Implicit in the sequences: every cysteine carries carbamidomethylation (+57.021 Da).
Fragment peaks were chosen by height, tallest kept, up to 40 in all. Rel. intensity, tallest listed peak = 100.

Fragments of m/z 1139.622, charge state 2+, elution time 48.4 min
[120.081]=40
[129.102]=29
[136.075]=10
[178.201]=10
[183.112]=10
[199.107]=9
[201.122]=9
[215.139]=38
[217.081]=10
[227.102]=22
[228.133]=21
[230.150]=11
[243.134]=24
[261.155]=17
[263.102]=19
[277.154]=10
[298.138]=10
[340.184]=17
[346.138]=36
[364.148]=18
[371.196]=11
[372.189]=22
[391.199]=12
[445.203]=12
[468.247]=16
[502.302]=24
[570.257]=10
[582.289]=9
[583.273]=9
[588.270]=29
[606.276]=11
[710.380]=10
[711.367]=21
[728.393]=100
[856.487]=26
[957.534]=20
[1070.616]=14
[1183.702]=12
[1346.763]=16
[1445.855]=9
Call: ELFDTVQVYIITKPELQNK
Confidence: 99%
Modified residues: none; Calculated mass: 2277.2256 Da; Stretches of unproven order: E1-L2, F3-T5, V6-V8, P14-E15, L16-Q17, N18-K19
Peak identities: 728.393 [y6], 120.081 [Imm-F], 215.139 [a2], 346.138 [internal FDT-H2O], 129.102 [y1-H2O], 588.270 [b5-H2O], 856.487 [y7], 502.302 [y4], 243.134 [b2], 372.189 [b3-H2O], 227.102 [internal PE], 228.133 [internal VQ], 711.367 [y6-NH3], 957.534 [y8], 263.102 [internal FD], 364.148 [internal FDT], 340.184 [internal PEL], 261.155 [y2], 468.247 [internal PELQ], 1346.763 [y11], 1070.616 [y9], 391.199 [internal QVY], 1183.702 [y10], 230.150 [internal TK], 606.276 [b5], 710.380 [y6-H2O], 136.075 [Imm-Y], 217.081 [internal DT], 277.154 [internal YI], 183.112 [internal TV-H2O], 201.122 [internal TV], 582.289 [internal PELQN], 199.107 [internal PE-CO]

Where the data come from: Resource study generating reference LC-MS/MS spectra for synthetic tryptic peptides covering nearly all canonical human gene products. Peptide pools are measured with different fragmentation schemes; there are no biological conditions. Conditions of this sample: run type: standard. MS2 fragmentation method: HCD. The sample consists of synthetic peptides.